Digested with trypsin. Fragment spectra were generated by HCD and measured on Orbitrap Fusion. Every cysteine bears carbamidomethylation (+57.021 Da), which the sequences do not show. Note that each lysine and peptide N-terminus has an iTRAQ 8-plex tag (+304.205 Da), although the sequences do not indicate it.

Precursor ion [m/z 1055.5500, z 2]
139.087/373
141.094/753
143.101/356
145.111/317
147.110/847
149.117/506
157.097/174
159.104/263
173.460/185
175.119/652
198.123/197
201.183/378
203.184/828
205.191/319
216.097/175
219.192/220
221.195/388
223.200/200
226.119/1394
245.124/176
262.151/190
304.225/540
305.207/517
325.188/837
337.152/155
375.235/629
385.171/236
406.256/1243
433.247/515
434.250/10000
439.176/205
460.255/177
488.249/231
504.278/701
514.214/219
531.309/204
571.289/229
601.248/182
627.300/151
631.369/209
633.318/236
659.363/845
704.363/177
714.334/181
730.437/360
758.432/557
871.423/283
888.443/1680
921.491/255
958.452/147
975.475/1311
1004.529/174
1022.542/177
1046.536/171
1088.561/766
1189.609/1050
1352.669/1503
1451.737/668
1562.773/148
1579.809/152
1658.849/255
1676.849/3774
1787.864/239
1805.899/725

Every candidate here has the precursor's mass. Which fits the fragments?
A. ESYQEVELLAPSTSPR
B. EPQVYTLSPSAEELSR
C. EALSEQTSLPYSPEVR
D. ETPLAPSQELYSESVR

(B)

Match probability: 99%
Fragment ions: 175.119 (y1+), 198.123 (internal-PQ-CO), 226.119 (internal-PQ), 245.124 (y2-NH3+), 262.151 (y2+), 325.188 (internal-PQV), 375.235 (y3+), 385.171 (internal-PSAE), 406.256 (a1+), 434.250 (b1+), 488.249 (internal-PQVY), 504.278 (y4+), 514.214 (internal-PSAEE), 531.309 (b2+), 627.300 (internal-PSAEEL), 631.369 (a3+), 633.318 (y5+), 659.363 (b3+), 704.363 (y6+), 730.437 (a4+), 758.432 (b4+), 871.423 (y8-NH3+), 888.443 (y8+), 921.491 (b5+), 958.452 (y9-NH3+), 975.475 (y9+), 1004.529 (b6-H2O+), 1022.542 (b6+), 1046.536 (prec-H2O++), 1088.561 (y10+), 1189.609 (y11+), 1352.669 (y12+), 1451.737 (y13+), 1562.773 (y14-NH3+), 1579.809 (y14+), 1658.849 (y15-H2O+), 1676.849 (y15+)